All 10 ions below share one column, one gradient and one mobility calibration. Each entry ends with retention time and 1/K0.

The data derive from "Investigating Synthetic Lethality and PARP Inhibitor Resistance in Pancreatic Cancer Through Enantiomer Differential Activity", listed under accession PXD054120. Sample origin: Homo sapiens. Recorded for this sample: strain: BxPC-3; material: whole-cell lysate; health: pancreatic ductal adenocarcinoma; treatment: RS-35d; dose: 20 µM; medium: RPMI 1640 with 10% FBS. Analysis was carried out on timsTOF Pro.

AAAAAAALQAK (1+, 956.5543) RT 16.8 min; 1/K0 = 1.114
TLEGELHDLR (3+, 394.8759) RT 26.7 min; 1/K0 = 0.754
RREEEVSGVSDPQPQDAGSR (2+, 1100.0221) RT 16.2 min; 1/K0 = 1.158
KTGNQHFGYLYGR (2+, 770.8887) RT 19.2 min; 1/K0 = 1.035
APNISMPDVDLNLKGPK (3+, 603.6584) RT 38.0 min; 1/K0 = 0.896
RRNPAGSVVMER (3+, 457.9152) RT 13.4 min; 1/K0 = 0.771
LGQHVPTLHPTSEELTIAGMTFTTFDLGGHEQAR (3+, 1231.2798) RT 46.3 min; 1/K0 = 1.322
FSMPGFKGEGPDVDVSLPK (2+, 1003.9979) RT 41.3 min; 1/K0 = 1.166
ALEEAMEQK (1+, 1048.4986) RT 18.6 min; 1/K0 = 1.173
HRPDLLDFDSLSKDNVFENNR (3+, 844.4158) RT 39.6 min; 1/K0 = 0.983